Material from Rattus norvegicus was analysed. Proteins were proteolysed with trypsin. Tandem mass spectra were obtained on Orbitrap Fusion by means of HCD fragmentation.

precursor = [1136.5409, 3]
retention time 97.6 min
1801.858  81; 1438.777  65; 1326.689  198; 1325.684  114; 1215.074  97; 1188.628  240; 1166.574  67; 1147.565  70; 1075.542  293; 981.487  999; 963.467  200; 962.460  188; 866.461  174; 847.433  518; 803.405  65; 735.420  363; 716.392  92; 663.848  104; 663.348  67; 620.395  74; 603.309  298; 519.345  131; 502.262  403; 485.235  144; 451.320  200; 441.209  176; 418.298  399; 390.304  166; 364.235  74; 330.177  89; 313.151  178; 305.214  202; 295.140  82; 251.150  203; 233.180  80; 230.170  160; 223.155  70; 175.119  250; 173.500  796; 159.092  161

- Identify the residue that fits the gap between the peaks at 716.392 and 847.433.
  A difference of 131.041 is observed; it matches methionine (M), residue mass 131.040.

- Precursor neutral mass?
  3406.601 Da, i.e. (m/z − 1.00728) × 3.

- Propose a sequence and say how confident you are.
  {"[+304.2071]-LTTDMDPSQQWC[+57.0215]SDLHLLDMLTPTER": 0.99}

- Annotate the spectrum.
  {"159.09": "W immonium", "175.12": "y1+", "223.16": "internal LH-CO", "251.15": "internal LH", "295.14": "internal PSQ-H2O", "305.21": "tag ion", "313.15": "internal PSQ", "364.24": "internal LHL", "390.30": "a1+", "418.30": "b1+", "441.21": "internal PSQQ", "485.24": "y4-NH3+", "502.26": "y4+", "519.35": "b2+", "603.31": "y5+", "620.40": "b3+", "663.35": "y11++", "663.85": "y11++ iso1", "716.39": "y6+", "735.42": "b4+", "847.43": "y7+", "866.46": "b5+", "962.46": "y8+", "963.47": "y8+ iso1", "981.49": "b6+", "1075.54": "y9+", "1147.57": "b8-H2O+", "1188.63": "y10+", "1215.07": "b18-NH3++", "1325.68": "y11+", "1438.78": "y12+"}

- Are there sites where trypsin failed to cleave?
  It has none.

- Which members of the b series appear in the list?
  b1, b2, b3, b4, b5 and b6.